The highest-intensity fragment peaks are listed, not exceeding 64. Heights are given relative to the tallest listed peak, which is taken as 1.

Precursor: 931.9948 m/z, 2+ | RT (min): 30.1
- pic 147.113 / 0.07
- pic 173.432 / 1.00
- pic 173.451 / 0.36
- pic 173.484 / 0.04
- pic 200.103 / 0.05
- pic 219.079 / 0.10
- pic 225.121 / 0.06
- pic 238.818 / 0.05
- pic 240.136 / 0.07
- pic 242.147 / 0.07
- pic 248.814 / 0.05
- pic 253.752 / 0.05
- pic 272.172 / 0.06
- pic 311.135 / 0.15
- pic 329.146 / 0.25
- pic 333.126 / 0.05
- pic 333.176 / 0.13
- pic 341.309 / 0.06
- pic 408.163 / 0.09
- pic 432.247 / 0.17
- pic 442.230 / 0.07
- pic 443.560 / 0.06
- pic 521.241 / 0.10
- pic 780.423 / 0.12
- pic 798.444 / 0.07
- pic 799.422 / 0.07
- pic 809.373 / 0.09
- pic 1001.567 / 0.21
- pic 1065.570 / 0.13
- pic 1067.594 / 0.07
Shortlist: {"EAQLEKVPYM(ox)LIVGEK": "90%"}
PTMs: oxidation on M10; Calculated mass: 1861.9859 Da; Precursor error: -5.8 ppm; Source protein: Threonine--tRNA ligase (thrS, Q189B8); Residues: 582-597; Species: Clostridioides difficile; Order not fixed by the main ion series: E1-Q3, E5-V7, P8-I12, G14-E15
Interpreted peaks:
ion	m/z
b3	329.146
y9-CH4SO	1001.567
y4	432.247
b3-H2O	311.135
y3	333.176
y9	1065.570
b7-H2O	780.423
PYM(ox)L internal	521.241
PYM(ox) internal	408.163
y1	147.113
b4	442.230
b7	798.444

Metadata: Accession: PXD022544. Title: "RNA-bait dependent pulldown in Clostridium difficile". The sample analysed here came from Clostridioides difficile 630. Recorded for this sample: strain: 630; material: cell lysate; extract: RNA-bait pull-down eluate (streptavidin beads). Digestion: trypsin. Acquisition: HCD on Orbitrap Fusion.